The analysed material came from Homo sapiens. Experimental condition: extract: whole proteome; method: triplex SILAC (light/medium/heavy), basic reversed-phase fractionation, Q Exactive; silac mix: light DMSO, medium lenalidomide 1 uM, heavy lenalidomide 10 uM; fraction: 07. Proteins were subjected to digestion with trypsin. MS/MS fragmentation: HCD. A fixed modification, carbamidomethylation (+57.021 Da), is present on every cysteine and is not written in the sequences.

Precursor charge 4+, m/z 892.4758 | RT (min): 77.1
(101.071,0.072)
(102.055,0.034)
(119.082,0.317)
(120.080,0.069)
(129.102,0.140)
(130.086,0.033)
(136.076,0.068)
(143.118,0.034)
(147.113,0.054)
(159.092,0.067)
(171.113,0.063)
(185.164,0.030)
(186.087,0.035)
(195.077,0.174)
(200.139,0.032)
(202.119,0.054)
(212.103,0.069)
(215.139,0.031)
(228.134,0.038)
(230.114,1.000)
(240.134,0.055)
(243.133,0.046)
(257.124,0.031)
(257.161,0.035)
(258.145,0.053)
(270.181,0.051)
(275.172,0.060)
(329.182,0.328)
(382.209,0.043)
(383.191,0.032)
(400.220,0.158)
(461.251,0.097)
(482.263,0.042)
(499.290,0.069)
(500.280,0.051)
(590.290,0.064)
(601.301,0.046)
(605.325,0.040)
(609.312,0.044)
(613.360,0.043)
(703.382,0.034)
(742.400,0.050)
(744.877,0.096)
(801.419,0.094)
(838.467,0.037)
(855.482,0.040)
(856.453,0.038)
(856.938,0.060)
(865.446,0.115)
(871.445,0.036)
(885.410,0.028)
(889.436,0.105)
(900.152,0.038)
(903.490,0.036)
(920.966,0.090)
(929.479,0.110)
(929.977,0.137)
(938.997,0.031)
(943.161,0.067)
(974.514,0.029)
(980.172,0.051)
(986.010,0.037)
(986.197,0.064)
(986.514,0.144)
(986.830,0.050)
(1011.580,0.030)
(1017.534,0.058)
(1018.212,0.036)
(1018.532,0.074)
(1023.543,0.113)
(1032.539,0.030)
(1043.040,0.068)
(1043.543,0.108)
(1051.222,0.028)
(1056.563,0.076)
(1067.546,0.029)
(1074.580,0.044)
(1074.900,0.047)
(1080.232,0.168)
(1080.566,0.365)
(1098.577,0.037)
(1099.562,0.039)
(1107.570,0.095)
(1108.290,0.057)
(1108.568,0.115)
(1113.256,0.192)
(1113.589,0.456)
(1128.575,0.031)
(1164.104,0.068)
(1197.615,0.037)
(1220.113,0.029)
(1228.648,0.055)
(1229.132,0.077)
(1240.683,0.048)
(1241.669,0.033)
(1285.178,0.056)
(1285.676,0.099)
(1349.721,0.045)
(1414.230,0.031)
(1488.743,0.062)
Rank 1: TQVAVLEEKLELENLQQISQQQKGEIEWQK
Match confidence: confident
Modifications: none
Formula: C156H256N42O53
Monoisotopic mass: 3565.8628 Da
Bonds covered: 21 of 29
Observed mass: 3565.874 Da
Order not shown by the fragments: T1-Q2, L6-K9, S19-Q22, G24-E25
Explained peaks: 101.071 imm. Q | 102.055 imm. E | 129.102 y1-H2O | 130.086 y1-NH3 | 143.118 int VA-CO | 147.113 y1 | 159.092 imm. W | 171.113 int VA | 200.139 int QV-CO | 202.119 a2 | 212.103 b2-H2O | 215.139 int LE-CO | 228.134 int QV | 230.114 b2 | 243.133 int LE | 257.124 int QQ | 257.161 y2-H2O | 258.145 y2-NH3 | 270.181 int VAV | 275.172 y2 | 329.182 b3 | 382.209 b4-H2O | 383.191 b4-NH3 | 400.220 b4 | 461.251 y3 | 482.263 b5-NH3 | 499.290 b5 | 590.290 y4 | 703.382 y5 | 744.877 y12++ | 801.419 y13++ | 855.482 b15++ | 856.453 y14-H2O++ | 856.938 y14-NH3++ | 865.446 y14++ | 871.445 y7-H2O | 889.436 y7 | 920.966 y15-NH3++ | 929.479 y15++ | 929.977 y15++ M+1 | 974.514 b17-H2O++ | 986.010 y16++ | 1017.534 y8 | 1018.532 y8 M+1 | 1023.543 y25+++ | 1043.040 y17++ | 1043.543 y17++ M+1 | 1056.563 y26+++ | 1074.580 b19-H2O++ | 1080.232 y27+++ | 1080.566 y27+++ M+1 | 1098.577 y18-H2O++ | 1107.570 y18++ | 1113.256 y28+++ | 1113.589 y28+++ M+1 | 1128.575 y9-NH3 | 1164.104 y19++ | 1220.113 y20-NH3++ | 1228.648 y20++ | 1240.683 b11 | 1285.178 y21++ | 1285.676 y21++ M+1 | 1488.743 y12